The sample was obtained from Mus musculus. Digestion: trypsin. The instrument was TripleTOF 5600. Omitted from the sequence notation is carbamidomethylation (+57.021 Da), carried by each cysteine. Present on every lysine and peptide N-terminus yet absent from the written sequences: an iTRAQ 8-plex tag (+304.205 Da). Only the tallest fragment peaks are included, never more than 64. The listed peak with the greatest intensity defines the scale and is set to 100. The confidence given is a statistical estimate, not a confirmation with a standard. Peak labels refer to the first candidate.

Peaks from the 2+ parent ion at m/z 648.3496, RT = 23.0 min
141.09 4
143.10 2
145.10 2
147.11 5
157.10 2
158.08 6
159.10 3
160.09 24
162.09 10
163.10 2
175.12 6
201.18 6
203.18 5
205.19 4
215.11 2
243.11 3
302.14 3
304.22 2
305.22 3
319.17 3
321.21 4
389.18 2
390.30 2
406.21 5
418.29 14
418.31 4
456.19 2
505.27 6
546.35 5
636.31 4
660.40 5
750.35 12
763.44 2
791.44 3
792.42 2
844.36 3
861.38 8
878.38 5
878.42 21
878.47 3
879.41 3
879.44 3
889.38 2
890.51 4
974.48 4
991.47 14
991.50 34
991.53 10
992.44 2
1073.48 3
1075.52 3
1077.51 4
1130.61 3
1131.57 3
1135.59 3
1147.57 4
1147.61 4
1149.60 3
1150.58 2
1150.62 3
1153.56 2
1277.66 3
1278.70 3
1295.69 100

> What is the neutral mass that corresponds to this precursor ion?
1294.685 Da, found by subtracting 1.00728 from the m/z and multiplying the difference by 2.

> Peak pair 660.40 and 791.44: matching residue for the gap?
They sit 131.04 apart, and that matches methionine (M) (residue mass 131.04).

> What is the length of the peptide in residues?
The peptide has 9 residues.

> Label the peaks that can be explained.
y1 at 175.12 | intact tag at 305.22 | y3 at 319.17 | y4-NH3 at 389.18 | a1 at 390.30 | y4 at 406.21 | y5 at 505.27 | b2 at 546.35 | y6 at 636.31 | b3 at 660.40 | y7 at 750.35 | a4 at 763.44 | b4 at 791.44 | y8-NH3 at 861.38 | y8 at 878.42 | b5 at 890.51

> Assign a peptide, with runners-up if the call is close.
IQNMVSSGR [very high]